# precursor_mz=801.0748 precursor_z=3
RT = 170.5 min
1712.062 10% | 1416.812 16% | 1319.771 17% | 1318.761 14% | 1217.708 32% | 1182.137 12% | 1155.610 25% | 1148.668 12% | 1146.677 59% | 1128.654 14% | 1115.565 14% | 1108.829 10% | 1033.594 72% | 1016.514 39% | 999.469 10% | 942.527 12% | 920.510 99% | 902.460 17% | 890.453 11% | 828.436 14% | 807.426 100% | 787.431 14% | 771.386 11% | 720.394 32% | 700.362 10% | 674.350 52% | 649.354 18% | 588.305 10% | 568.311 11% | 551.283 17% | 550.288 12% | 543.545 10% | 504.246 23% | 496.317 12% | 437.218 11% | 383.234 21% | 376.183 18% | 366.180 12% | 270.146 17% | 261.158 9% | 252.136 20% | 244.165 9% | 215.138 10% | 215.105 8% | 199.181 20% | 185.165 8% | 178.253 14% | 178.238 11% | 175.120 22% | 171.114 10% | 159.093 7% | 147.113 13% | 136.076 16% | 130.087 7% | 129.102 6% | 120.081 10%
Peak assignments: 674.350 y6+, 1016.514 y9+, 1155.610 b12+, 504.246 y4+, 199.181 a2+, 376.183 y3+, 902.460 y8+, 828.436 b9+, 1115.565 y10+, 787.431 y7+, 147.113 y1+, 700.362 b7+, 999.469 y9-NH3+, 261.158 y2+, 130.087 y1-NH3+, 129.102 y1-H2O+
Ranking:
- LLGMGDIAGLVDMVNDIGIQDNK: 0.99
Formula: C102H173N27O35S2
Calculated monoisotopic mass: 2400.2029 Da
Organism: Caenorhabditis elegans
Measured neutral mass: 2400.203 Da
Stretches of unproven order: L1-I7, A8-G9, L10-D12, G18-I19
Likely interfering peptide: ANPTALLLSAVMMLR [z=2] - 175.120 y1+, 550.288 y4+, 568.311 b6+, 649.354 y5+, 720.394 y6+, 807.426 y7+, 920.510 y8+, 1033.594 y9+, 1146.677 y10+, 1217.708 y11+, 1318.761 y12+

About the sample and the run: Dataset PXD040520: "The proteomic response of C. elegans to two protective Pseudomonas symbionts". Organism of origin: Caenorhabditis elegans. Sample details: material: whole body; genotype: wild type; treatment: Pseudomonas lurida MYb11; time: 12 h post L4 (young adult); medium: peptone-free medium plates. Digested with trypsin. Spectra were recorded on Orbitrap Fusion Lumos using HCD fragmentation.